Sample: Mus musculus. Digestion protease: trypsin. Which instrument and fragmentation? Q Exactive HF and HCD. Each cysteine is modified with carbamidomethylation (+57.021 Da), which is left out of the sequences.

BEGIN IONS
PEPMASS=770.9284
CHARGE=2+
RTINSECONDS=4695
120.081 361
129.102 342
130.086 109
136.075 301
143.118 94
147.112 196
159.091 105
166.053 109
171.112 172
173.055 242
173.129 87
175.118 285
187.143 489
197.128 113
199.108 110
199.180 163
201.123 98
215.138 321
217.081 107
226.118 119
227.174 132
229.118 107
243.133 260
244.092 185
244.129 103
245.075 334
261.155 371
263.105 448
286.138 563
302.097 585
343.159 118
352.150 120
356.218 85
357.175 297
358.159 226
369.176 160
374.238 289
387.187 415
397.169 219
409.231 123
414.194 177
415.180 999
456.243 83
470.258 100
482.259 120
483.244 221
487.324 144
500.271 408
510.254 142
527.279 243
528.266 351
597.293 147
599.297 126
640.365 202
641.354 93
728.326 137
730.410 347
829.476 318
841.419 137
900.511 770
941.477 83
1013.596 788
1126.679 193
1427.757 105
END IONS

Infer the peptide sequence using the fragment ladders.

The precursor m/z of 770.9284 at charge 2+ translates to a neutral mass of 1539.842 Da.

Here is the y series, read from the C-terminus and starting from water plus a proton (19.018):
y1 147.112: +128.094 = K
y2 261.155: +114.043 = N
y3 374.238: +113.083 = L/I
y4 487.324: +113.086 = L/I
y6 730.410: +243.086 = a gap (could be D + Q, or E + N, or G + W, in either order)
y7 829.476: +99.066 = V
y8 900.511: +71.035 = A
y9 1013.596: +113.085 = L/I
y10 1126.679: +113.083 = L/I
y ion 1427.757: +301.078 = an unresolved gap
Delta mass, final y ion to intact peptide (MH+): 113.09 = L/I

b ions read from the N-terminal end; the starting point is a proton (1.007):
b2 171.112: +170.105 = a gap (could be A + V, or G + L/I, in either order)
b3 286.138: +115.026 = D
b4 415.180: +129.042 = E
b5 528.266: +113.086 = L/I
b6 641.354: +113.088 = L/I

The complement of y 1427.757 lies 57.01 from b 171.112: G

These singly charged ions give only part of the sequence: LGDELLAV[243.086]LLNK. L stands for leucine or isoleucine, which have the same mass.

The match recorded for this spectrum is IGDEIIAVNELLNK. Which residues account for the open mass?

243.086 Da is NE, whose residues add up to 243.086.
Its calculated mass is 1539.851 Da, and the precursor gives 1539.842.

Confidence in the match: confident, 99%
Fragment assignments: 147.112 = y1+, 261.155 = y2+, 374.238 = y3+, 487.324 = y4+, 730.410 = y6+, 829.476 = y7+, 900.511 = y8+, 1013.596 = y9+, 1126.679 = y10+, 1427.757 = y13+, 171.112 = b2+, 286.138 = b3+, 415.180 = b4+, 528.266 = b5+, 641.354 = b6+, 129.102 = y1-H2O+, 130.086 = y1-NH3+, 244.129 = y2-NH3+, 397.169 = b4-H2O+, 510.254 = b5-H2O+, 143.118 = a2+, 387.187 = a4+, 500.271 = a5+, 173.055 = int GD, 199.180 = int II-CO, 215.138 = int EI-CO, 217.081 = int DE-CO, 227.174 = int II, 243.133 = int EI, 244.092 = int NE, 245.075 = int DE, 302.097 = int GDE, 343.159 = int VNE, 356.218 = int EII, 357.175 = int NEL, 358.159 = int DEI, 414.194 = int AVNE, 456.243 = int VNEL, 470.258 = int NELL